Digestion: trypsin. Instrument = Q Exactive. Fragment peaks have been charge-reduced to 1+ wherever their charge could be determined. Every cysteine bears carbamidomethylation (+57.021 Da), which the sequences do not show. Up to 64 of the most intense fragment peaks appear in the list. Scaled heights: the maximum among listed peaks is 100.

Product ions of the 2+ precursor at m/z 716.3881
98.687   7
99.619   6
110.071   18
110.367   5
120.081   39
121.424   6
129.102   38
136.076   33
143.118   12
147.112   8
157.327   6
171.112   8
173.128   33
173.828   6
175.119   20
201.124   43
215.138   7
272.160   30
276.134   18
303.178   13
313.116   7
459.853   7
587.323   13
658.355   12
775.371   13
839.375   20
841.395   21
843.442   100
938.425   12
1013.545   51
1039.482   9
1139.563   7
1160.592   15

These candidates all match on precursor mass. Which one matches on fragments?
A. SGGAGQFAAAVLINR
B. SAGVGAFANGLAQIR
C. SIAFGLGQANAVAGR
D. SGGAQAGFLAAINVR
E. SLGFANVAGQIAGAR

Selected: C, SIAFGLGQANAVAGR. Matched b and y ions by option: 1 for A, 2 for B, 8 for C, 1 for D and 3 for E.

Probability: 99%
Fragment matches:
F immonium: 120.081
GL-CO internal: 143.118
GL internal: 171.112
a2: 173.128
y1: 175.119
b2: 201.124
b3: 272.160
AFG internal: 276.134
y3: 303.178
y6: 587.323
y7: 658.355
y9: 843.442
y11: 1013.545